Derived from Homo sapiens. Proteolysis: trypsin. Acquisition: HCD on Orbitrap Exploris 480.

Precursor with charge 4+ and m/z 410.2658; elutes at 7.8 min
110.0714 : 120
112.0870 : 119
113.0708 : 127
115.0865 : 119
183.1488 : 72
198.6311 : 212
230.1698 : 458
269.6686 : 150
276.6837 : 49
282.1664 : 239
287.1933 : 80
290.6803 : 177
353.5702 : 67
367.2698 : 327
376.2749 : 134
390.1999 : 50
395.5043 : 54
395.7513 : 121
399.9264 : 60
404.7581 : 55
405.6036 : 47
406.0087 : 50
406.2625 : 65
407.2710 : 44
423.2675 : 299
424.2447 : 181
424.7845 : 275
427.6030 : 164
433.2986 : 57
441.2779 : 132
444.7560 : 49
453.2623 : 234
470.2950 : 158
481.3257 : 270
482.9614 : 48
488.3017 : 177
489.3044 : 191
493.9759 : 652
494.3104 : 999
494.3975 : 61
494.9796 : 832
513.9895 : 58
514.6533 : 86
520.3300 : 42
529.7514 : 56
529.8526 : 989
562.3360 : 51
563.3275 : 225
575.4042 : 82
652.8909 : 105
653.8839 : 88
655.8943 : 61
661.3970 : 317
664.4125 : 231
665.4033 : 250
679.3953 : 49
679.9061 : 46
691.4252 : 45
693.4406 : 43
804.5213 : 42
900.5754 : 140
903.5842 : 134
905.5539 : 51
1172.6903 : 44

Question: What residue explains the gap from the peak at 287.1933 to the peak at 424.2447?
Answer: Spacing 137.0514 -> histidine (H), residue mass 137.0589.

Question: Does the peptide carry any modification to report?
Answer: Yes. Modification list: a TMT 6/10/11-plex tag on the N-terminus, a TMT 6/10/11-plex tag on K7 and a TMT 6/10/11-plex tag on K8.

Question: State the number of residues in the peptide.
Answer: It contains 8 residues.

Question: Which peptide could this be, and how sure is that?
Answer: [+229.1629]-GHRPLDK[+229.1629]K[+229.1629] - confident, 99%

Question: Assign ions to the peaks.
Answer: 376.2749 y1 +K[+229.1629]; 367.2698 y2++ +K[+229.1629]; 424.7845 y3++ +D; 481.3257 y4++ +L; 529.8526 y5++ +P; 353.5702 y5+++; 405.6036 y6+++ +R; 287.1933 b1 +[+229.1629]-G; 424.2447 b2 +H; 290.6803 b3++ +R; 395.7513 b5++ +PL; 453.2623 b6++ +D; 562.3360 b3-H2O; 563.3275 b3-NH3; 282.1664 b3-NH3++; 406.0087 precursor-NH3++++; 110.0714 imm(H); 112.0870 imm(R-NH3); 230.1698 cleaved tag; 406.2625 precursor-NH3++++ isotope

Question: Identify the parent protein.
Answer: Fibrinogen beta chain (FGB, P02675), residues 45 to 52.

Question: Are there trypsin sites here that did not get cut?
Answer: Yes, 1; the enzyme did not cut after K7.

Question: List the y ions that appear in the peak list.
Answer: y1, y2, y3, y4, y5 and y6.